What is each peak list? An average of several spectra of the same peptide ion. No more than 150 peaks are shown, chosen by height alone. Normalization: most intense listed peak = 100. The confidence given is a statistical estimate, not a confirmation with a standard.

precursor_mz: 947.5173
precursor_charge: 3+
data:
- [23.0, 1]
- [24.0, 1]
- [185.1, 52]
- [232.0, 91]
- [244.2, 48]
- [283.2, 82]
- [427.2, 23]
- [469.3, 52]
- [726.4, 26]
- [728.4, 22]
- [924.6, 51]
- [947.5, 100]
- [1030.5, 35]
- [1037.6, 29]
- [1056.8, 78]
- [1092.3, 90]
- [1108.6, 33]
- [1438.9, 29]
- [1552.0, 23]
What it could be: {"C[+57.0215]ALQNAASVAGM[+15.9949]VLTTQAIVVEKPKPK": "good"}
Formula: C123H214N34O38S2 | Explained intensity: 66% | Stretches of unproven order: C1-A2, L3-A6, S8-V13, T15-Q17, E22-K23, P24-K25, P26-K27
Ions assigned: b2 (232.0), y21^2 (1092.3), y20^2 (1056.8), y4 (469.3), y8 (924.6), y2 (244.2), y10 (1108.6), y9 (1037.6), y13 (1438.9), y6 (726.4), y14 (1552.0), y21^3 (728.4)

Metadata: The sample analysed here came from Zea mays. Precursors were fragmented using HCD. Fragments were measured at unit resolution, so match them within 0.5 m/z.